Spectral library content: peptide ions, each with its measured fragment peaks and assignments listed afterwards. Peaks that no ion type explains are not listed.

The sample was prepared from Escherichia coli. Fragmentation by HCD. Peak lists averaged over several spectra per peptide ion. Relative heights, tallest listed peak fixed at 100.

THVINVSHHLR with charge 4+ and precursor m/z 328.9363
110.072 100 imm. H
175.119 55 y1
221.103 7 b2-H2O
239.114 75 b2
281.664 20 y4²⁺
288.203 26 y2
325.180 24 y5²⁺
338.182 72 b3
423.224 14 y7-NH3²⁺
425.262 56 y3
451.266 11 b4
562.320 13 y4
649.353 14 y5
Estimated probability: 99%

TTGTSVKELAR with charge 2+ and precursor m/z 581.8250
175.106 33 a2
175.120 43 y1
185.092 27 b2-H2O
203.103 51 b2
242.114 24 b3-H2O
471.775 24 y9-H2O²⁺
480.777 78 y9²⁺
488.282 26 y4
531.301 74 y10²⁺
616.376 74 y5
715.445 32 y6
802.477 59 y7
803.469 23 y7 13C
960.548 100 y9
Estimated probability: 99%